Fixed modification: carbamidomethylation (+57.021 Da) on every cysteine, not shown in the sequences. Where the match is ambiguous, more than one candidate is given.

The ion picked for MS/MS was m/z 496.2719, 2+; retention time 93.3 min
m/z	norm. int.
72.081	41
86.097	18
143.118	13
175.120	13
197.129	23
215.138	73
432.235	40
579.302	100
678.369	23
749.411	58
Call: ELAVFAWR
Assignment confidence: near certain
Elemental formula: C48H70N12O11
Mass error: +0.6 ppm
Share of listed intensity explained: 91%
Bonds covered: 5 of 7
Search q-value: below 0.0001
Observed mass: 990.529 Da
Peak annotations: imm V at 72.081; imm L/I at 86.097; y(1) at 175.120; a(2) at 215.138; y(3) at 432.235; y(4) at 579.302; y(5) at 678.369; y(6) at 749.411

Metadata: The sample under study is from Microbacterium sp. Digestion enzyme: trypsin. The instrument in this experiment was Q Exactive HF.